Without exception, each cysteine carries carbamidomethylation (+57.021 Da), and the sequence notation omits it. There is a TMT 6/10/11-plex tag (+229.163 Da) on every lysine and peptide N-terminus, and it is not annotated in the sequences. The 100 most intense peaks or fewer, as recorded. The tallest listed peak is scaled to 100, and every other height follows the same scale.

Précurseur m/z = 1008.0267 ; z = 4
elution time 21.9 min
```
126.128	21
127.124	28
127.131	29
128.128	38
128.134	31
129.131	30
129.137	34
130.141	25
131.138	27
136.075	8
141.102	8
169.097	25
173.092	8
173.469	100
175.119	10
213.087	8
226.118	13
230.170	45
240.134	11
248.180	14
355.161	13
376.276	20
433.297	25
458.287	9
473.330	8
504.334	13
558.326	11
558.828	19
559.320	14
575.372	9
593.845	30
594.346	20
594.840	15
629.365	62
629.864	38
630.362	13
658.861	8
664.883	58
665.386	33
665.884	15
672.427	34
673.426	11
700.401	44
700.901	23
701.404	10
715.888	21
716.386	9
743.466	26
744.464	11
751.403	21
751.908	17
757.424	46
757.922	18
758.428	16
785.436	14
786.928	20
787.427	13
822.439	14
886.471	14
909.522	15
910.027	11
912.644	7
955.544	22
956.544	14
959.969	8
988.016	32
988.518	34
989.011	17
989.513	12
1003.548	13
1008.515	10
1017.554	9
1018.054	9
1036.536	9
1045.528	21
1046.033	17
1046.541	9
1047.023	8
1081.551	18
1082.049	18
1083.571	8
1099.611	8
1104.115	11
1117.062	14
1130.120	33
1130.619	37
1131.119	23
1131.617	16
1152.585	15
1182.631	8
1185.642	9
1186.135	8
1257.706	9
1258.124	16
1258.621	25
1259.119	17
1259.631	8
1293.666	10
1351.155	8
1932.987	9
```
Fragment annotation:
  376.276 y1
  433.297 y2
  504.334 y3
  575.372 y4
  672.427 y5
  743.466 y6
  955.544 y8
  988.016 y15^2
  1045.528 y16^2
  1258.124 y21^2
  458.287 b4^2
  558.326 b6^2
  593.845 b7^2
  629.365 b8^2
  664.883 b9^2
  700.401 b10^2
  757.424 b11^2
  240.134 internal-APA
  355.161 internal-PDAA
  230.170 tag ion
  126.128 tag reporter
  127.124 tag reporter
  127.131 tag reporter
  128.128 tag reporter
  128.134 tag reporter
  129.131 tag reporter
  129.137 tag reporter
  130.141 tag reporter
  131.138 tag reporter
  558.828 b6^2 M+1
  594.346 b7^2 M+1
  629.864 b8^2 M+1
  630.362 b8^2 M+2
  665.386 b9^2 M+1
  665.884 b9^2 M+2
  673.426 y5 M+1
  700.901 b10^2 M+1
  701.404 b10^2 M+2
  744.464 y6 M+1
  757.922 b11^2 M+1
  758.428 b11^2 M+2
  956.544 y8 M+1
  988.518 y15^2 M+1
  989.011 y15^2 M+2
  989.513 y15^2 M+3
  1046.033 y16^2 M+1
  1046.541 y16^2 M+2
  1258.621 y21^2 M+1
  1259.119 y21^2 M+2
  1259.631 y21^2 M+3
Candidate sequences: {"AKQEAEAAAANPDAAAN[Deamidated]GTKDEEMPDAPAAGK picked at isotope +1": "strong, 90%"}
Theoretical neutral mass: 4027.0616 Da | Protein match: Uncharacterized protein (CTHT_0029880, G0S8H3) | Location: 707-738 | Organism: Chaetomium thermophilum | Residues the ladder does not order: A1-E4, A5-E6, P12-A16, G18-M24, P25-D26

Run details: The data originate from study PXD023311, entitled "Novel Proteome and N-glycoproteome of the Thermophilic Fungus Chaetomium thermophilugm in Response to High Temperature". In terms of species, the sample is from Thermochaetoides thermophila. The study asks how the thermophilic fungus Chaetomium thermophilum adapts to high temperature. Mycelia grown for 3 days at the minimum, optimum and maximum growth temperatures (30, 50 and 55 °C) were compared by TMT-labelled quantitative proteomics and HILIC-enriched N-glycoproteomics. Sample details: strain: CGMCC 3.17990; material: mycelium; medium: CCM medium; time: 3 days growth; temperature: 30, 50 and 55 °C mixed in one TMT set; fraction: 2. The enzyme used for digestion was trypsin. Instrument: Q Exactive Plus; fragmentation: HCD.